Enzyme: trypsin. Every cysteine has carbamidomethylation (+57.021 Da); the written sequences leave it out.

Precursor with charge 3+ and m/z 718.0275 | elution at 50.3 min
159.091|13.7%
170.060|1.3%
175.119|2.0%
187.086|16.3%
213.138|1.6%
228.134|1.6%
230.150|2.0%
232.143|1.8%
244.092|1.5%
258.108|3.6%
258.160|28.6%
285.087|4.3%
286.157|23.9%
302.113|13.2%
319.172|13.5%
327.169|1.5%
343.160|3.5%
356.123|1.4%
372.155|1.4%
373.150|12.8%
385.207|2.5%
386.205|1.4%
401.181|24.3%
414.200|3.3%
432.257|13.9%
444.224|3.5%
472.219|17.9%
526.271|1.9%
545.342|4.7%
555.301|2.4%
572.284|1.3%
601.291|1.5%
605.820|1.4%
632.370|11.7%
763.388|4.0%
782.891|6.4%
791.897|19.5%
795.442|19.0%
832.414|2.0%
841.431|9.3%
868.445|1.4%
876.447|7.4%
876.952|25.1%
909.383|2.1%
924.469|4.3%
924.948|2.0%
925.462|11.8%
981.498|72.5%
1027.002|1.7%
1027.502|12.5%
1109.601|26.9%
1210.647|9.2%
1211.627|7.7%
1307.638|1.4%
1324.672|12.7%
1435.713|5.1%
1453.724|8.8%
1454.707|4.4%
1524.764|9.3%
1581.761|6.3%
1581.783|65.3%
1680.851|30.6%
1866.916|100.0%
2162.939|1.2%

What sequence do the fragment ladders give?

A precursor at m/z 718.0275 with charge 3+ means a neutral mass of 2151.061 Da.

Take water plus a proton (19.018) as the start and read the y series from the C-terminus:
y1 175.119: +156.101 = R
y2 232.143: +57.024 = G
y3 319.172: +87.029 = S
y4 432.257: +113.085 = L/I
y5 545.342: +113.085 = L/I
y6 632.370: +87.028 = S
y7 795.442: +163.072 = Y
y8 924.469: +129.027 = E
y9 981.498: +57.029 = G
y10 1109.601: +128.103 = K
y11 1210.647: +101.046 = T
y12 1324.672: +114.025 = N
y13 1453.724: +129.052 = E
y14 1524.764: +71.040 = A
y15 1581.783: +57.019 = G
y16 1680.851: +99.068 = V
y? 1866.916: +186.065 = a gap consistent with W, or A + D, or E + G
From the final y ion to the full peptide (MH+): 285.15 = a gap consistent with E + R, or V + W

b ladder as read from the N-terminus, with a proton (1.007) as the base:
b2 286.157: +285.150 = a gap consistent with E + R, or V + W
b3 401.181: +115.024 = D
b4 472.219: +71.038 = A

Reading, N- to C-terminus: {285.150}DAVGAENTKGEYSLLSGR (unresolved stretches are given as masses). Leu and Ile weigh the same, so both are written L.

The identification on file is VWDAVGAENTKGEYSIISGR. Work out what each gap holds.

- VW: calculated 285.148, observed 285.150
The peptide's calculated mass is 2151.060 Da.

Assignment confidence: confident, 99%
Fragment matches:
* 159.091 = imm W
* 175.119 = y1
* 228.134 = int AVG
* 230.150 = int TK
* 232.143 = y2
* 244.092 = int EN
* 258.108 = int GAE
* 258.160 = a2
* 286.157 = b2
* 302.113 = int WD
* 319.172 = y3
* 343.160 = int DAVG
* 373.150 = int WDA
* 401.181 = b3
* 432.257 = y4
* 444.224 = a4
* 472.219 = b4
* 545.342 = y5
* 555.301 = y10 2+
* 605.820 = y11 2+
* 632.370 = y6
* 782.891 = y15-NH3 2+
* 795.442 = y7
* 832.414 = y16-NH3 2+
* 876.447 = y17 2+
* 924.469 = y8
* 924.948 = y18-H2O 2+
* 981.498 = y9
* 1027.002 = y19 2+
* 1109.601 = y10
* 1210.647 = y11
* 1324.672 = y12
* 1435.713 = y13-H2O
* 1453.724 = y13
* 1524.764 = y14
* 1581.783 = y15
* 1680.851 = y16
* 1866.916 = y18